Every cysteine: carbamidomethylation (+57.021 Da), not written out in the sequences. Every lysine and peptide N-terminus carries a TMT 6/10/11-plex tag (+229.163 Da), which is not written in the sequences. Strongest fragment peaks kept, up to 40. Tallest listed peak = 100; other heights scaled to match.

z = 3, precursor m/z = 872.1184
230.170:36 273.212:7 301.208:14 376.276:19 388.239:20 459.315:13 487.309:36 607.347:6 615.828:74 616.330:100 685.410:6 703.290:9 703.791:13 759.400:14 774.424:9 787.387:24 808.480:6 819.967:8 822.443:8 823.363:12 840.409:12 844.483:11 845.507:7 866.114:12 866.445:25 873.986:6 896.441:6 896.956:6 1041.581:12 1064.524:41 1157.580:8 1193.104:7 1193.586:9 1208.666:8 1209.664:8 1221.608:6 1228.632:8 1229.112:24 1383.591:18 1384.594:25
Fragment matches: no ion series assigned
Assignment: no reliable match
Precursor neutral mass: 2613.333 Da

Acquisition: The sample material stems from Rattus norvegicus. The sample: material: adenohypophysis; multiplexed conditions: negative control and GnRH (gonadorelin) treated. The digest was prepared with trypsin. Setup: Q Exactive HF, HCD.